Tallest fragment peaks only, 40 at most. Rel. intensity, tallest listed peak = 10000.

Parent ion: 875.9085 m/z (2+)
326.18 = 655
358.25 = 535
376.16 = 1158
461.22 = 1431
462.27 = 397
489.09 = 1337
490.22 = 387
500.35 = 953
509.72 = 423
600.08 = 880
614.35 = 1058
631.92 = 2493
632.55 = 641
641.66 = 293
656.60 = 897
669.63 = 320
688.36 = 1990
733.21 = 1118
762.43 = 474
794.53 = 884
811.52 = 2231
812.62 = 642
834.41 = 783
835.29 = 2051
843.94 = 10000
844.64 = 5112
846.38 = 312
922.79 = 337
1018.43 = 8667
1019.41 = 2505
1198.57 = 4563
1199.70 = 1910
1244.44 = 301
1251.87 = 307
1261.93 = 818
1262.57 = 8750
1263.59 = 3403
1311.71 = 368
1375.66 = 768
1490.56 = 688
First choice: YPDLPM[+15.9949]PSGYNPVER [99%]
Calculated monoisotopic mass: 1749.8032 Da; Precursor error: -0.4 ppm; Share of listed intensity explained: 54%; Backbone bonds with an ion: 8 of 14; Protein: Methyl-accepting chemotaxis protein McpA (mcpA, P39214); Residues: 123-137; Protein's organism: Bacillus subtilis; Observed mass: 1749.802 Da
Peaks accounted for:
b_3-H2O 358.25
b_3 376.16
a_4 or y_8^2+ 461.22
b_4 489.09
b_4 iso1 490.22
y_4 500.35
y_9^2+ 509.72
y_5 614.35
y_11^2+ 631.92
y_12^2+ 688.36
b_6 733.21
y_14^2+ 794.53
y_7 834.41
y_9 1018.43
y_9 iso1 1019.41
y_11-H2O 1244.44
y_11 1262.57
y_11 iso1 1263.59
y_12 1375.66
y_13 1490.56

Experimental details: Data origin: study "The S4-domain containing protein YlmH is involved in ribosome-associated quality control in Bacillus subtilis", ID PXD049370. The sample is from Bacillus subtilis subsp. subtilis str. 168. The sample: strain: 168; material: cells; medium: LB; extract: anti-FLAG affinity pull-down, in-gel tryptic digest. Peptides were produced with trypsin as the protease. The measurements were made on Q Exactive Plus. The fragment scans are low resolution (about ±0.5 m/z).